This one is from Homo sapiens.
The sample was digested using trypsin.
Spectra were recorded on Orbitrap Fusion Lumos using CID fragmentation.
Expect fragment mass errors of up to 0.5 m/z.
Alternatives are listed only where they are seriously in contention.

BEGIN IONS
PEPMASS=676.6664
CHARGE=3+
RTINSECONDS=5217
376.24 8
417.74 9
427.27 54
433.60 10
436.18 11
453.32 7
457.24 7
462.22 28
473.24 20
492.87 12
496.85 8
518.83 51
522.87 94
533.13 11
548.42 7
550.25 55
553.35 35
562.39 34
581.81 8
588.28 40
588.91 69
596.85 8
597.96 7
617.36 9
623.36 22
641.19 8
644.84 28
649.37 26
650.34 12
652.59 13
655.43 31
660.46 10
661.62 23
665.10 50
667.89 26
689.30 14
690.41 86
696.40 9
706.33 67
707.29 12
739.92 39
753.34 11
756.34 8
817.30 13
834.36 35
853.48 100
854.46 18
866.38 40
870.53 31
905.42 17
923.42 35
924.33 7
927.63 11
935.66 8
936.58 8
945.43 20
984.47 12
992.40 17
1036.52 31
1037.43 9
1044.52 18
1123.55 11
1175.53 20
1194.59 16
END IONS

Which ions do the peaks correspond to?
436.18 -> y(3), 550.25 -> y(4), 649.37 -> y(5), 706.33 -> y(6), 834.36 -> y(7), 417.74 -> y(7)++, 905.42 -> y(8), 453.32 -> y(8)++, 992.40 -> y(9), 496.85 -> y(9)++, 553.35 -> y(10)++, 581.81 -> y(11)++, 696.40 -> b(4), 753.34 -> b(5), 866.38 -> b(6), 923.42 -> b(7), 1036.52 -> b(8), 518.83 -> b(8)++, 1123.55 -> b(9), 562.39 -> b(9)++, 1194.59 -> b(10), 690.41 -> b(12)++, 739.92 -> b(13)++, 870.53 -> b(15)++, 927.63 -> b(16)++, 689.30 -> y(6)-NH3, 817.30 -> y(7)-NH3, 588.91 -> b(10)-H2O++, 650.34 -> y(5) 13C, 707.29 -> y(6) 13C, 924.33 -> b(7) 13C, 1037.43 -> b(8) 13C

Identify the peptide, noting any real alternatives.
[TMT6plex]-DGYMGIGLSAQGVNM[Oxidation]NR
Assignment confidence: 0.99

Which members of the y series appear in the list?
y3, y4, y5, y6, y7, y8, y9, y10 and y11.

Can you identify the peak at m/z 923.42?
m/z 923.42 is assigned as b(7), that is, the first 7 residues (DGYMGIG), charge 1+.

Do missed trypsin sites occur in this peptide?
No missed cleavages.

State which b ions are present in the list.
b4, b5, b6, b7, b8, b9, b10, b12, b13, b15 and b16.